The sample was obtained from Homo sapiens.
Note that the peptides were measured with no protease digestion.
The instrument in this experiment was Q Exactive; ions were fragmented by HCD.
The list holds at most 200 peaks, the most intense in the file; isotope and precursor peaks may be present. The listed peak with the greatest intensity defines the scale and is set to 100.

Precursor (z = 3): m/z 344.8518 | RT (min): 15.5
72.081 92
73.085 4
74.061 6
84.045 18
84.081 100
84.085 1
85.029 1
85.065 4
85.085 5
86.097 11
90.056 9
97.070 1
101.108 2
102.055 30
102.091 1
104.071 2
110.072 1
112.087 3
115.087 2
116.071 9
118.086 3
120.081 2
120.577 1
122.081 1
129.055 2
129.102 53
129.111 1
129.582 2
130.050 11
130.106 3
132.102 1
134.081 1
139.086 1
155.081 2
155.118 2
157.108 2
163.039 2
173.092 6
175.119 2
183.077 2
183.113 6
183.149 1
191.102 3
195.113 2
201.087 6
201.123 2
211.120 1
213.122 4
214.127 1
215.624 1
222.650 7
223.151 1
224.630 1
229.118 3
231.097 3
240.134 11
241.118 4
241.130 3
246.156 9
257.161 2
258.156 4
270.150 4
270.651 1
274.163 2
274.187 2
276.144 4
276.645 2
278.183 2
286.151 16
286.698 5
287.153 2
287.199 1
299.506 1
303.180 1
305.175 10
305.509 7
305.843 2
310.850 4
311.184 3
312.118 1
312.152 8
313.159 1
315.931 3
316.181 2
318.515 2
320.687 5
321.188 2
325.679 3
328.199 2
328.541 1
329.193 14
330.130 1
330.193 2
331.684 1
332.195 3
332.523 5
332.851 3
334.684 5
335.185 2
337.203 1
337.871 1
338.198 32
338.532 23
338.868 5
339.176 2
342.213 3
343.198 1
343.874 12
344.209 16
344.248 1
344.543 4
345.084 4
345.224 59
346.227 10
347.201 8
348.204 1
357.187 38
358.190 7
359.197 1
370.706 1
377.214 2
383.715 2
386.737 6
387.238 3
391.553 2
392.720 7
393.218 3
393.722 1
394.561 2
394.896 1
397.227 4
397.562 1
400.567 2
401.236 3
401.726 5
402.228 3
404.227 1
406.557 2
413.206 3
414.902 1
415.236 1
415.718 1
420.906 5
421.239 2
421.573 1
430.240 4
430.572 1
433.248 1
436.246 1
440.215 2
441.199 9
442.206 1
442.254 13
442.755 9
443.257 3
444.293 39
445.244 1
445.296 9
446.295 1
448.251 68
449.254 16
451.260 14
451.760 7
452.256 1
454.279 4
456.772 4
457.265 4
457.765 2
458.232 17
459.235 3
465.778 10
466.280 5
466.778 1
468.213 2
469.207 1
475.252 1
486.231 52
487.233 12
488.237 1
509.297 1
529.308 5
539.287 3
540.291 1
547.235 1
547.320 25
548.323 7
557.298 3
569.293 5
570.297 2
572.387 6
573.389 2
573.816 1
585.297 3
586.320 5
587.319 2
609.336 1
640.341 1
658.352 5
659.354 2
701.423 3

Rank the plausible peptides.
REAEVTRTA (prob. 99%)

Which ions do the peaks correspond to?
[(90.056, "y1"), (191.102, "y2"), (347.201, "y3"), (448.251, "y4"), (224.630, "y4 2+"), (547.320, "y5"), (274.163, "y5 2+"), (286.151, "b2"), (357.187, "b3"), (486.231, "b4"), (585.297, "b5"), (173.092, "y2-H2O"), (430.240, "y4-H2O"), (215.624, "y4-H2O 2+"), (529.308, "y5-H2O"), (658.352, "y6-H2O"), (469.207, "b4-NH3"), (129.111, "a1"), (258.156, "a2"), (329.193, "a3"), (339.176, "precursor-NH3 3+"), (312.118, "int EAE-H2O"), (330.130, "int EAE"), (72.081, "Imm-V"), (74.061, "Imm-T"), (84.045, "Imm-E-H2O"), (102.055, "Imm-E"), (112.087, "Imm-R-NH3"), (73.085, "Imm-V iso1"), (287.153, "b2 iso1"), (348.204, "y3 iso1"), (358.190, "b3 iso1"), (449.254, "y4 iso1"), (487.233, "b4 iso1"), (488.237, "b4 iso2"), (548.323, "y5 iso1"), (659.354, "y6-H2O iso1")]
Probably mixed in: KEAEKVARV, 3+, precursor 343.87. Ions: y1 118.086, y2 274.187, y3 345.224, y4 444.293, y5 572.387, b5 586.320